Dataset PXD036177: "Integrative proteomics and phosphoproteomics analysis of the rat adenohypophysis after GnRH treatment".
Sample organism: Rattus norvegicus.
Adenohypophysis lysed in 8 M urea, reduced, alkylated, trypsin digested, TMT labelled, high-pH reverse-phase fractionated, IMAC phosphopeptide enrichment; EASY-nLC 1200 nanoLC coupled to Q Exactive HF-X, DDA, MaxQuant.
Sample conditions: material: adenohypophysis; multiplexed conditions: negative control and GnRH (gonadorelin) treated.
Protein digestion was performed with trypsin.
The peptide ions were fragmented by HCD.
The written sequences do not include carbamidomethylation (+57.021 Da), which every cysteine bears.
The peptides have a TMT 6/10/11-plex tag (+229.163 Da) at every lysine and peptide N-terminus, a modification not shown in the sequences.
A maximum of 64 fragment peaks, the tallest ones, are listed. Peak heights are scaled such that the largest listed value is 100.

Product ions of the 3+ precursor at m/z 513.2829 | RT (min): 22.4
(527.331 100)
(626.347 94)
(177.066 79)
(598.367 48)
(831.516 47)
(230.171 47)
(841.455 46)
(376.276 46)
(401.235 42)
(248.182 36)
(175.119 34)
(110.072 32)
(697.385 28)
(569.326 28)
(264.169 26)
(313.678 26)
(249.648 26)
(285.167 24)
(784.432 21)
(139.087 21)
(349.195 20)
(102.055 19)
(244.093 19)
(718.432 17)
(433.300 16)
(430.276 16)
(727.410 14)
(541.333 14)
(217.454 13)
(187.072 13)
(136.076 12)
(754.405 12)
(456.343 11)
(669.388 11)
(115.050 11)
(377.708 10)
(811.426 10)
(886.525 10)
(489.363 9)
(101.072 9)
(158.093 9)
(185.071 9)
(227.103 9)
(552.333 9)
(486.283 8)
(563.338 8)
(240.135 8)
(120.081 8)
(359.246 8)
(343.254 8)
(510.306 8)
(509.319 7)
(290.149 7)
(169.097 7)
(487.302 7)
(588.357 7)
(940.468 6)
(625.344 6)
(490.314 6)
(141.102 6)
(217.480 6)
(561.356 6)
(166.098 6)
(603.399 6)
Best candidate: GGGPAGAGGEAPAALR
Probability correct: 0.99
Modifications: only the fixed ones | Matched intensity: 54% | Backbone bonds with an ion: 10 of 15 | Organism: Rattus norvegicus | Measured neutral mass: 1536.827 Da | Stretches of unproven order: G1-G3, P4-A5, A13-L15
Assigned peaks: 527.331 (y5); 626.347 (b6); 598.367 (y6); 230.171 (cleaved tag); 841.455 (y9); 401.235 (b3); 175.119 (y1); 697.385 (b7); 569.326 (b5); 264.169 (y5++); 784.432 (y8); 102.055 (E immonium); 244.093 (int GGE); 430.276 (y4); 727.410 (y7); 541.333 (a5); 187.072 (int GE); 754.405 (b8); 669.388 (a7); 115.050 (int GG); 811.426 (b9); 158.093 (y1-NH3); 240.135 (int APA); 510.306 (y5-NH3); 169.097 (int PA); 940.468 (b10); 141.102 (int PA-CO)